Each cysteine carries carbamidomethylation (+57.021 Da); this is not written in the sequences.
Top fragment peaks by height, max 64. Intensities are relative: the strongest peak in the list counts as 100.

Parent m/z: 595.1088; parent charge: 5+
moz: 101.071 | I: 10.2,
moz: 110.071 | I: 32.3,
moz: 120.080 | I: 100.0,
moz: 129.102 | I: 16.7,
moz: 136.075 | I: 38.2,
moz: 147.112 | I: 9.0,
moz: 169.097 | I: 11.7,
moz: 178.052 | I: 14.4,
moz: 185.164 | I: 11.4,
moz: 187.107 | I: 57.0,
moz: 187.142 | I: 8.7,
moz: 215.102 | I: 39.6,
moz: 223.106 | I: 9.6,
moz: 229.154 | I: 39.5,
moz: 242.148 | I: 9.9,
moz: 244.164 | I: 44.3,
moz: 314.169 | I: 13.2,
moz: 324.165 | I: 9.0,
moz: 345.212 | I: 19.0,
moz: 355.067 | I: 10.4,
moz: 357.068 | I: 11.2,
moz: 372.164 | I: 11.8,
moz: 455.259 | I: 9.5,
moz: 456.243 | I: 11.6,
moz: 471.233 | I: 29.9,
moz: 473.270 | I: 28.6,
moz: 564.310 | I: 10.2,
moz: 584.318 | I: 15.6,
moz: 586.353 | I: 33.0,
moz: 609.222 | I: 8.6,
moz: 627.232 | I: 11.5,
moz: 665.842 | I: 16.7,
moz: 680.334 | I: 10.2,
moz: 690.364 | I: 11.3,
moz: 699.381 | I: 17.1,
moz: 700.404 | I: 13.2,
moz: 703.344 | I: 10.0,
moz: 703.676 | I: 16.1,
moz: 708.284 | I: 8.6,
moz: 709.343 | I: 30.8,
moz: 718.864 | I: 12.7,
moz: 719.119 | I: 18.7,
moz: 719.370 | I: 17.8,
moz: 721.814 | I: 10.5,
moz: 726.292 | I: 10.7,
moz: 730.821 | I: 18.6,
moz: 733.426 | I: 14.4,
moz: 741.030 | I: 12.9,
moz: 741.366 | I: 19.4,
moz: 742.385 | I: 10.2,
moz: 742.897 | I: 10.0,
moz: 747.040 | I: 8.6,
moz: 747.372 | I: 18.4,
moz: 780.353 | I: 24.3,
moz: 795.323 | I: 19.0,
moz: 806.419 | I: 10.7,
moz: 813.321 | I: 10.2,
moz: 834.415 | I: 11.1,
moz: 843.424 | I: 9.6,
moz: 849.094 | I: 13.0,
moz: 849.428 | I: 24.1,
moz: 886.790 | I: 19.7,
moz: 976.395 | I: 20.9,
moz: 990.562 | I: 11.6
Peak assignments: 147.112 y1 +K, 244.164 y2 +P, 345.212 y3 +T, 473.270 y4 +Q, 586.353 y5 +L, 733.426 y6 +F, 990.562 y9 +GSL, 564.310 y10^2+ +H, 849.094 y22^3+, 886.790 y23^3+ +L, 215.102 b2 +VD, 314.169 b3 +V, 680.334 b18^3+, 709.343 b19^3+ +S, 747.040 b20^3+ +L, 129.102 y1-18, 455.259 y4-18, 456.243 y4-17, 187.107 a2, 242.148 int(LQ), 101.071 immonium Q, 110.071 immonium H, 120.080 immonium F, 747.372 b20^3+ M+1, 849.428 y22^3+ M+1
Peptide candidates: {"VDVLEDKLKGEMMDLQHGSLFLQTPK": 0.99}
Formula: C131H215N33O41S2 | Precursor error: -4.0 ppm | Bond coverage: 13 of 25 | From protein: L-lactate dehydrogenase B chain (LDHB, P07195) | Position in protein: 52-77 | Taxon: Homo sapiens | Precursor neutral mass: 2970.508 Da

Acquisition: Taxon: Homo sapiens. Conditions of this sample: extract: whole proteome; method: triplex SILAC (light/medium/heavy), basic reversed-phase fractionation, Q Exactive; silac mix: light lenalidomide 1 uM, medium lenalidomide 10 uM, heavy DMSO; fraction: 17. Fragmentation by HCD.